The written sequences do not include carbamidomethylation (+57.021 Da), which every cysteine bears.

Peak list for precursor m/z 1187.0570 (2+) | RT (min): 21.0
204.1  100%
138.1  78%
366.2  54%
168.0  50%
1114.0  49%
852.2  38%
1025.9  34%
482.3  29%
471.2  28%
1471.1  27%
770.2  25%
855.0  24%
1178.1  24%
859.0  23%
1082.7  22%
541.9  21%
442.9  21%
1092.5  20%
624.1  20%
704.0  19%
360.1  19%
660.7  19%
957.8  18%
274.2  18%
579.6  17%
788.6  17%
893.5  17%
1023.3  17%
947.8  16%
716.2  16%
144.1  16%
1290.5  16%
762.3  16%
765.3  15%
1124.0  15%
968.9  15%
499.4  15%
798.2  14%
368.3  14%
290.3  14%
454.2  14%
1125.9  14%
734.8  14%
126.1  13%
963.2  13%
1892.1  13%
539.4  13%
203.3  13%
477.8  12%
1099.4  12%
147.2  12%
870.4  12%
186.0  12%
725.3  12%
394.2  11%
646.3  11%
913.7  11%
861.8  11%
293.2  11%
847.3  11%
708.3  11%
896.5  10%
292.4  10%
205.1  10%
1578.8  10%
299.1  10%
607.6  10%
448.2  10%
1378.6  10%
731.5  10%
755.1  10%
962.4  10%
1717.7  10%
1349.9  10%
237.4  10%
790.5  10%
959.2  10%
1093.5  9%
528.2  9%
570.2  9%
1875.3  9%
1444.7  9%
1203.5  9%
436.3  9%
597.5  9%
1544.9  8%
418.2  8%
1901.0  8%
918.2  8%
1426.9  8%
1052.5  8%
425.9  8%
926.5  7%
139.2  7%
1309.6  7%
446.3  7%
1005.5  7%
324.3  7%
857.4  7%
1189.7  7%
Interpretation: KSEHPESSLSSEEETAGVENVK - good, 90%
Chemical formula: C97H157N27O42
Theoretical neutral mass: 2372.0979 Da
Precursor mass error: +0.6 ppm
Explained intensity: 13%
Species: Homo sapiens
Stretches of unproven order: K1-H4, S8-L9, S11-E19, N20-V21
Fragment matches:
- 147.2: y1
- 360.1: y3
- 482.3: b4
- 579.6: b5
- 708.3: b6
- 1082.7: b10
- 1114.0: b21(2+) or y21-H2O(2+)
- 1178.1: precursor-H2O(2+)
- 1378.6: y13
- 1578.8: y15
- 1892.1: y18

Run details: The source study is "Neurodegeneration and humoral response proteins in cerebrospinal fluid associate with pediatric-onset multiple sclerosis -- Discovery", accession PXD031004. The sample comes from Homo sapiens. Sample conditions: material: cerebrospinal fluid; time: first demyelinating attack. The proteins underwent trypsin digestion. Instrument: Orbitrap Fusion. MS2 resolution: low (0.5 m/z tolerance).